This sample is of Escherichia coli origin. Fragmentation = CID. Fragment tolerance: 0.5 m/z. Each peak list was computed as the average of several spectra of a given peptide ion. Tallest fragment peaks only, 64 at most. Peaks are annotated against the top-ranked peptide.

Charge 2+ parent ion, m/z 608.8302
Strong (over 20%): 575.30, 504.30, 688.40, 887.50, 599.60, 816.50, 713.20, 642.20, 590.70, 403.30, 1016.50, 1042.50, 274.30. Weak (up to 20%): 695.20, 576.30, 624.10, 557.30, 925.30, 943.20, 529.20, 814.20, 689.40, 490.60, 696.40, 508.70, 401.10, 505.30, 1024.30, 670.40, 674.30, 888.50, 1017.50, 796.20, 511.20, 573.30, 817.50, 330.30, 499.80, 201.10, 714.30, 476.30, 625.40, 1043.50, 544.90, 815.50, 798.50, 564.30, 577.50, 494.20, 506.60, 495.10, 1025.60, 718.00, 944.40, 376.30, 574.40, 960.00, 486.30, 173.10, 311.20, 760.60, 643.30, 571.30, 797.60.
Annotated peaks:
- y2, 274.30
- y3, 403.30
- y4, 504.30
- y5, 575.30
- y6, 688.40
- y7, 816.50
- y8, 887.50
- y9, 1016.50
- y9^2+, 508.70
- b2, 201.10
- b3, 330.30
- b4, 401.10
- b5, 529.20
- b6, 642.20
- b7, 713.20
- b10, 1042.50
- y4-H2O, 486.30
- y5-H2O, 557.30
- y6-H2O, 670.40
- y7-H2O, 798.50
- b5-H2O, 511.20
- b6-NH3, 625.40
- b7-H2O, 695.20
- b9-H2O, 925.30
- b10-NH3, 1025.60
- a2, 173.10
- precursor-H2O^2+, 599.60
- y4 13C, 505.30
- y5 13C, 576.30
- b6 13C, 643.30
- y6 13C, 689.40
- b7 13C, 714.30
- y7 13C, 817.50
- y8 13C, 888.50
- y9 13C, 1017.50
- b10 13C, 1043.50
Putative peptide: SLEAQLATEVR (99%)
PTMs: none; Monoisotopic mass: 1215.6459 Da; Taxon: Escherichia coli; Order not shown by the fragments: S1-L2